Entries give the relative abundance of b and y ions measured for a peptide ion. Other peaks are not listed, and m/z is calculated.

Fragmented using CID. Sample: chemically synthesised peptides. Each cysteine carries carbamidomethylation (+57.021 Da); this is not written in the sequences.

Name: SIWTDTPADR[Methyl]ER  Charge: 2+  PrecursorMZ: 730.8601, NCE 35
304.162 60 y2
379.201 50 y6(2+)
387.203 30 b3
429.725 999 y7(2+)
474.278 270 y3
487.239 30 y8(2+)
488.250 50 b4
537.762 30 y9(2+)
589.305 30 y4
603.277 60 b5
630.802 160 y10(2+)
643.804 20 b11(2+)
660.342 20 y5
687.344 80 y11(2+)
704.325 100 b6
757.395 50 y6
858.443 110 y7
872.415 10 b8
973.470 20 y8
987.442 50 b9
1074.517 10 y9
1157.559 30 b10
1260.597 10 y10
1286.601 130 b11

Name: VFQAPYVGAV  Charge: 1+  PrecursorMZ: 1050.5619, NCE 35
375.203 20 b3
446.240 10 b4
543.293 20 b5
605.329 440 y6
676.366 160 y7
706.356 140 b6
804.425 160 y8
805.424 919 b7
862.446 210 b8
933.483 999 b9
951.493 40 y9

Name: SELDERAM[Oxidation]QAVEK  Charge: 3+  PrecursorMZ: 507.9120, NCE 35
217.082 140 b2
330.166 20 b3
445.193 20 b4
446.261 10 y4
474.708 20 b8(2+)
539.271 110 y9(2+)
596.785 130 y10(2+)
653.327 999 y11(2+)
717.848 20 y12(2+)

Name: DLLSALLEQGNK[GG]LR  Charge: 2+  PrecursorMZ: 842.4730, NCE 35
288.203 170 y2
342.202 60 b3
429.234 20 b4
500.271 150 b5
530.341 220 y3
536.299 20 y8(2+)
592.841 60 y9(2+)
613.356 370 b6
628.359 40 y10(2+)
644.384 220 y4
671.875 190 y11(2+)
698.875 140 b12(2+)
701.405 849 y5
726.440 390 b7
728.418 200 y12(2+)
755.417 70 b13(2+)
784.960 559 y13(2+)
829.464 519 y6
855.482 160 b8
958.506 999 y7
983.541 130 b9
1040.562 90 b10
1071.591 699 y8
1154.605 60 b11
1184.675 340 y9
1255.712 140 y10
1342.744 110 y11
1396.743 140 b12
1509.827 130 b13

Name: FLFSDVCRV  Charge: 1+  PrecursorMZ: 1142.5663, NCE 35
408.228 20 b3
434.218 310 y3
533.286 999 y4
610.287 70 b5
648.313 80 y5
709.356 80 b6
735.345 50 y6
869.386 40 b7
882.414 90 y7
995.498 30 y8
1025.487 509 b8

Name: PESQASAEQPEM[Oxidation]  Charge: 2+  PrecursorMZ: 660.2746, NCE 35
227.103 60 b2
295.096 50 y2
314.135 30 b3
392.149 999 y3
442.193 60 b4
513.230 140 b5
520.207 410 y4
600.262 270 b6
649.250 170 y5
671.299 50 b7
720.287 250 y6
800.342 390 b8
807.319 180 y7
878.356 60 y8
928.401 839 b9
1006.415 40 y9
1154.496 40 b11

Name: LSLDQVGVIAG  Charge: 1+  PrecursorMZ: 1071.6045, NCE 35
429.234 20 b4
515.319 20 y6
557.293 20 b5
643.377 30 y7
656.361 110 b6
713.383 30 b7
758.404 10 y8
812.451 649 b8
871.488 10 y9
925.535 949 b9
996.572 999 b10

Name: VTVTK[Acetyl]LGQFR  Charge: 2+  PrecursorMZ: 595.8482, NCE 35
175.119 30 y1
201.123 50 b2
322.187 410 y2
371.229 30 b7(2+)
395.732 20 y6(2+)
401.239 60 b4
446.256 130 y7(2+)
450.246 280 y3
495.790 490 y8(2+)
507.267 999 y4
508.792 10 b9(2+)
546.314 80 y9(2+)
571.345 290 b5
620.352 809 y5
684.429 330 b6
741.451 130 b7
790.457 270 y6
869.509 260 b8
891.505 450 y7
990.573 220 y8
1016.578 130 b9
1091.621 20 y9

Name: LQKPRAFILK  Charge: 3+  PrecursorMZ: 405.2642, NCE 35
130.602 40 y2(2+)
147.113 80 y1
242.150 190 b2
260.197 20 y2
312.203 10 b5(2+)
374.247 10 y6(2+)
421.256 20 b7(2+)
422.774 350 y7(2+)
477.798 210 b8(2+)
486.821 999 y8(2+)
520.349 100 y4
534.340 310 b9(2+)
550.851 380 y9(2+)
844.540 20 y7
954.588 20 b8

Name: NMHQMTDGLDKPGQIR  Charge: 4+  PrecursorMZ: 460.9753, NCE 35
175.119 17 y1
246.091 51 b2
285.672 85 y5(2+)
288.203 17 y2
309.519 34 y8(3+)
321.628 17 b5(2+)
328.526 51 y9(3+)
349.719 186 y6(2+)
366.868 152 y10(3+)
372.152 305 b6(2+)
383.150 51 b3
400.551 152 y11(3+)
407.233 593 y7(2+)
416.262 17 y3
429.665 288 b7(2+)
444.231 169 y12(3+)
473.283 17 y4
475.880 51 b13(3+)
486.917 34 y13(3+)
492.285 677 y9(2+)
511.208 51 b4
514.718 68 b9(2+)
532.603 525 y14(3+)
549.799 999 y10(2+)
570.336 288 y5
572.232 51 b10(2+)
576.284 271 y15(3+)
600.323 423 y11(2+)
642.249 135 b5
743.296 51 b6
858.323 17 b7

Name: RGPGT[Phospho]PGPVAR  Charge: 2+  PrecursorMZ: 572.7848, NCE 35
175.119 10 y1
214.130 10 b2
246.156 10 y2
368.204 20 b4
442.277 40 y4
494.734 20 y10(2+)
499.299 10 y5
549.218 110 b5
596.352 999 y6
703.292 20 b7
899.414 10 b9
931.440 10 y9
970.451 20 b10

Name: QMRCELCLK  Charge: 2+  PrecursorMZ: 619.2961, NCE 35
260.197 281 y2
409.686 140 b6(2+)
416.207 78 b3
420.228 468 y3
489.747 437 y7(2+)
533.312 687 y4
546.243 343 b8(2+)
555.267 250 y8(2+)
576.238 125 b4
662.354 78 y5
705.281 718 b5
818.365 718 b6
822.385 172 y6
978.486 812 y7
1091.479 999 b8
1109.526 203 y8